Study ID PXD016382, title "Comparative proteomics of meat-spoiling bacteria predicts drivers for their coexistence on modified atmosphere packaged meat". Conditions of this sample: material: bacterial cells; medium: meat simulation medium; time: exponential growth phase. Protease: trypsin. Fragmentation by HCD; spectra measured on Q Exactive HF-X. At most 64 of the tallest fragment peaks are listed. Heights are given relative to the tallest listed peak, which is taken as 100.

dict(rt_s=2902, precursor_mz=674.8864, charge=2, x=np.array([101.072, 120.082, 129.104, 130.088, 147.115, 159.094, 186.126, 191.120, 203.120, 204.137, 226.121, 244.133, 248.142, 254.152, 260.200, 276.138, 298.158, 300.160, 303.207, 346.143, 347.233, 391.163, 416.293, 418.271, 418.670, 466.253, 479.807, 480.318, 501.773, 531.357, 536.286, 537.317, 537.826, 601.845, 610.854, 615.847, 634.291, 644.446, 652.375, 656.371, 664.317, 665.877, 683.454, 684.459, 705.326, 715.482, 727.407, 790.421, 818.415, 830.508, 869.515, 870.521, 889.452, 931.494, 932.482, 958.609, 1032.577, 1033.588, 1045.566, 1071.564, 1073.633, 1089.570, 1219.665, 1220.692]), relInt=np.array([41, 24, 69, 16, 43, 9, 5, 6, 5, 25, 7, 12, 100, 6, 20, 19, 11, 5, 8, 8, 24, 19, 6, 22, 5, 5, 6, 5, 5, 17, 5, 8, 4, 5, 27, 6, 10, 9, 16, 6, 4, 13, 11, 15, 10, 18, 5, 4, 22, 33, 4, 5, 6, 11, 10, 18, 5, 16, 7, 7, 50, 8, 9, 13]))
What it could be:
1) [Carbamidomethyl]-AFDKDAIIASLK (confidence 75%)
Observed mass: 1347.758 Da
Explained peaks: 101.072 is a(1), 120.082 is imm F, 129.104 is y(1)-18, 130.088 is y(1)-17, 147.115 is y(1), 244.133 is internal DK, 248.142 is a(2), 260.200 is y(2), 276.138 is b(2), 300.160 is internal DAI, 347.233 is y(3), 391.163 is b(3), 418.271 is y(4), 466.253 is b(8)^2, 479.807 is y(9)^2, 501.773 is b(9)^2, 531.357 is y(5), 536.286 is b(10)-18^2, 537.317 is y(10)^2, 601.845 is y(11)-18^2, 610.854 is y(11)^2, 634.291 is b(5), 644.446 is y(6), 665.877 is precursor-18^2, 705.326 is b(6), 715.482 is y(7), 790.421 is a(7), 818.415 is b(7), 830.508 is y(8), 931.494 is b(8), 958.609 is y(9), 1071.564 is b(10)-18, 1073.633 is y(10), 1089.570 is b(10), 1220.692 is y(11)